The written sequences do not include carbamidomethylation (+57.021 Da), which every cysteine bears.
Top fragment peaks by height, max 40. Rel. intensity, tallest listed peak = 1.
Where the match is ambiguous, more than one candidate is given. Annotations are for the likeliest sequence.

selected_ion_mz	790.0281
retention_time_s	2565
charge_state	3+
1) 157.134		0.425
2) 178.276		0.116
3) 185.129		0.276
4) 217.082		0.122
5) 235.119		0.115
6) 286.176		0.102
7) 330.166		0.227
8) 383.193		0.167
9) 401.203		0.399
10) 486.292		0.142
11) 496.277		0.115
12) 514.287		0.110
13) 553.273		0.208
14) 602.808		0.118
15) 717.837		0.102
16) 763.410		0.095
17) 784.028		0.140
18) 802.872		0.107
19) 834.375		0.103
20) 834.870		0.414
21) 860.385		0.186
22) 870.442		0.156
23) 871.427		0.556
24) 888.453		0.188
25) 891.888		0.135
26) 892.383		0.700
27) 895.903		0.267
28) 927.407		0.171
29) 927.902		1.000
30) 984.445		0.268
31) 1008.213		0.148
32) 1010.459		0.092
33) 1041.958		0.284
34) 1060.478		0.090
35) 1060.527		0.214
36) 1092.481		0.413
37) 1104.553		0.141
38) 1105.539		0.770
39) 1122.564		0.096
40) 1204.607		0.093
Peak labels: no assignments
Assignment: none found
Observed mass: 2367.062 Da

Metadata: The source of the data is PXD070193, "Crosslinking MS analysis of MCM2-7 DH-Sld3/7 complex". Organism: Saccharomyces cerevisiae. Sample conditions: run type: fraction series; material: purified MCM2-7 double hexamer-Sld3/Sld7 protein complex; treatment: BS3 crosslinking; dose: 5 mM BS3; extract: tryptic peptides, size exclusion enriched crosslinked peptides; fraction: SEC fraction 8. Proteolysis was carried out with trypsin. Recorded on Orbitrap Fusion Lumos.